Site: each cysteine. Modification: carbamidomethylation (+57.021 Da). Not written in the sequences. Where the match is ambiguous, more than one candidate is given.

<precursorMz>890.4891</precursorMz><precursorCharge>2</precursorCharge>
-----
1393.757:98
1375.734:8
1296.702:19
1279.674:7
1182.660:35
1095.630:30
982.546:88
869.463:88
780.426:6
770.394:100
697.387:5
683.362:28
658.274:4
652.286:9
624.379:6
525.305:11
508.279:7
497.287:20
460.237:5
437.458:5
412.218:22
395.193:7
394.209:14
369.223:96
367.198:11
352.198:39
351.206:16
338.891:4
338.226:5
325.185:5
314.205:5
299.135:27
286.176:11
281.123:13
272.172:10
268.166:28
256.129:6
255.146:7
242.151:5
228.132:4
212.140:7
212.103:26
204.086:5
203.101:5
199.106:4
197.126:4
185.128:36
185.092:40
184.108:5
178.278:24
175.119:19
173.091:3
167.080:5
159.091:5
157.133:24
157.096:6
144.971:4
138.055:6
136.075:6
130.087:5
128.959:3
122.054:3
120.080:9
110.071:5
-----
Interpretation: LATTPNSLLVSWQPPR - 0.99
Modified residues: none; Mass error: -2.4 ppm; Intensity explained: 82%; Cleavages seen: 14 of 15; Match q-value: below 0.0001; Source protein: Fibronectin (FN1, P02751); Location: 2003-2018; Protein's organism: Homo sapiens; Observed mass: 1778.964 Da; Order taken from the database: L1-A2
Ion assignments: [(770.39, "y6"), (1393.76, "y12"), (369.22, "y3"), (869.46, "y7"), (982.55, "y8"), (185.09, "internal TT-H2O"), (352.20, "y3-NH3"), (185.13, "b2"), (1182.66, "y10"), (1095.63, "y9"), (683.36, "y5"), (268.17, "b3-H2O"), (299.14, "internal PNS"), (212.10, "internal PN"), (157.13, "a2"), (412.22, "internal PNSL"), (497.29, "y4"), (1296.70, "y11"), (175.12, "y1"), (281.12, "internal PNS-H2O"), (525.31, "internal PNSLL"), (286.18, "b3"), (272.17, "y2"), (1279.67, "y11-NH3"), (255.15, "y2-NH3"), (780.43, "b8-H2O"), (697.39, "y12 2+"), (159.09, "imm. W"), (184.11, "internal PN-CO"), (203.10, "internal TT"), (314.21, "internal SLL"), (199.11, "internal TP"), (173.09, "internal AT")]

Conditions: Species of origin: Homo sapiens. Sample details: material: conditioned medium; strain: leader subpopulation. Enzyme used for proteolysis: trypsin. Mass spectrometer: Thermo Orbitrap Fusion Lumos Tribrid. Fragmentation method: HCD.